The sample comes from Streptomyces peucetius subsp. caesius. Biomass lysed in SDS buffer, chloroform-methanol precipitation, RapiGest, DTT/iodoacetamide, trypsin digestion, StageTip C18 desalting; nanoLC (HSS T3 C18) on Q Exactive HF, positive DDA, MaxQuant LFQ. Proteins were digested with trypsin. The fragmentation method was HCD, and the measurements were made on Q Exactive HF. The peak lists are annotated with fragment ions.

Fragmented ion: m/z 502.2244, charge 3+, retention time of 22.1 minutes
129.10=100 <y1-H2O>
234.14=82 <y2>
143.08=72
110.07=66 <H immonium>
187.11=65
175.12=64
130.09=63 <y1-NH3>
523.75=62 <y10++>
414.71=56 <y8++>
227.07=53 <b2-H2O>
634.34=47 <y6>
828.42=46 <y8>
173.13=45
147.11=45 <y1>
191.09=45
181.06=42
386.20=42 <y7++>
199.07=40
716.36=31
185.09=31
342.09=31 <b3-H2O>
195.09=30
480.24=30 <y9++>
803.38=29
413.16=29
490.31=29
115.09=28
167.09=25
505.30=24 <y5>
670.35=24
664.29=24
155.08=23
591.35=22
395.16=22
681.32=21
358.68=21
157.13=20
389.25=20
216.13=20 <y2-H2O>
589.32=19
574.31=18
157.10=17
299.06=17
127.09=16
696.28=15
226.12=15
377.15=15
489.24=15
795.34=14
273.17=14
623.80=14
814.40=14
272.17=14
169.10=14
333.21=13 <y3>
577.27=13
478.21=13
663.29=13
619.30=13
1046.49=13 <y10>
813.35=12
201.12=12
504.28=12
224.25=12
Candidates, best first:
1. EDDVSMGHEATVSK: confident
Formula: C60H97N17O26S; Precursor mass error: +0.2 ppm; Intensity explained: 41%; Backbone bonds with an ion: 9 of 13; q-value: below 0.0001; Organism: Streptomyces peucetius; Observed mass: 1503.651 Da; Order not shown by the fragments: E1-V4, A10-T11